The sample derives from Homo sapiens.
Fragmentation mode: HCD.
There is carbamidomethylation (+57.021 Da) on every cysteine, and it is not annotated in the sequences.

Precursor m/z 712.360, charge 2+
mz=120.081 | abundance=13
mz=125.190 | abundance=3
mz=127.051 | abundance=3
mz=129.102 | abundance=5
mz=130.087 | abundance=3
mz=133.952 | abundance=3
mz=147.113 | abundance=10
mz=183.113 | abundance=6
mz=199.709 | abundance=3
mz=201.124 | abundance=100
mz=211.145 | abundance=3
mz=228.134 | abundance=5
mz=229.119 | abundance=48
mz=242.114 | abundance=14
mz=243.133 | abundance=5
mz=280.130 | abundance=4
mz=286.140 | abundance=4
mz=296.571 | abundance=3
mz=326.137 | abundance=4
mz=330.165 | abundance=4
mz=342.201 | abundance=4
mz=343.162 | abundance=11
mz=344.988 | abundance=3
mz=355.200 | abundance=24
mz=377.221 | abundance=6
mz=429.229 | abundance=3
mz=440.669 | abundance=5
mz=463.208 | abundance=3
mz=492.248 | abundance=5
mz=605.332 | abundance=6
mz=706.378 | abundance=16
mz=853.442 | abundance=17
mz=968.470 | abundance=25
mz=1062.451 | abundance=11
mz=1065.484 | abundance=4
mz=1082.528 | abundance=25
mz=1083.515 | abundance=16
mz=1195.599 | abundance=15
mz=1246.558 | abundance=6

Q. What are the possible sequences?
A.
#1 DILNDFTLDVMK (99%)

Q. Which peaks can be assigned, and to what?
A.
120.081 imm(F)
129.102 y1-H2O
130.087 y1-NH3
147.113 y1
201.124 a2
228.134 int LN
229.119 b2
330.165 int TLD
342.201 b3
343.162 int LND
377.221 y3
492.248 y4
605.332 y5
706.378 y6
853.442 y7
968.470 y8
1065.484 y9-NH3
1082.528 y9
1195.599 y10

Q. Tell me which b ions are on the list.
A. b2 and b3.

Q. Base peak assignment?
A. mz=201.124; ion=a2; description=the first 2 residues (DI), charge 1+, minus CO

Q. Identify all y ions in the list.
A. y1, y3, y4, y5, y6, y7, y8, y9 and y10.

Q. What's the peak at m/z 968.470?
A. m/z 968.470 = y8; the last 8 residues (DFTLDVMK), charge 1+.